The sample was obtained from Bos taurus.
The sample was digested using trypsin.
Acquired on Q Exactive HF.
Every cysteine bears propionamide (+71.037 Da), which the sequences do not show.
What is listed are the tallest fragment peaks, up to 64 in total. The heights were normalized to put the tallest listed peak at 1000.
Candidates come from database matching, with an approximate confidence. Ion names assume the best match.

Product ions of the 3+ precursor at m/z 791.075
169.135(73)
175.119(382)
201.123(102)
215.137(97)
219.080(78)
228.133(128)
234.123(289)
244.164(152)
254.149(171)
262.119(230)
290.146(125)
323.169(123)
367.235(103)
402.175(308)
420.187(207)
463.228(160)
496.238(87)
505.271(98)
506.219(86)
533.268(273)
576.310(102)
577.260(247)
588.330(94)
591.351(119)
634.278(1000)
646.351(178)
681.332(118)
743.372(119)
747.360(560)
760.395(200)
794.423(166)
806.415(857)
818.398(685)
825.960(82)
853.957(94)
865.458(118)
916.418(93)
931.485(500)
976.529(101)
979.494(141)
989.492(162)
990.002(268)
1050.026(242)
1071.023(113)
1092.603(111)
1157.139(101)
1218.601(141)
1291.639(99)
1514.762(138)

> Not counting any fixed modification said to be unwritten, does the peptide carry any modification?
None to report.

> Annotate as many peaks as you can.
y1 +R = 175.119, y2 +D = 290.146, y4 +SE = 506.219, y5 +A = 577.260, y6 +G = 634.278, y7 +I = 747.360, y8 +A = 818.398, y9 +L = 931.485, y11 +CI = 1218.601, y14 +PQA = 1514.762, y15 2+ +P = 806.415, y18 2+ +IIN = 976.529, b2 +NF = 262.119, b4 +SA = 420.187, b5 +I = 533.268, b6 +I = 646.351, b7 +N = 760.395, b4-H2O = 402.175, b7-NH3 = 743.372, a2 = 234.123, int(IN) = 228.133, int(PPQ) = 323.169

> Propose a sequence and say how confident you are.
NFSAIINPPQACILAIGASEDR (prob. 0.99)

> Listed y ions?
y1, y2, y4, y5, y6, y7, y8, y9, y11, y14, y15 and y18.

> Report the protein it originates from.
Dihydrolipoyllysine-residue acetyltransferase component of pyruvate dehydrogenase complex (DLAT, P11180), residues 575 to 596.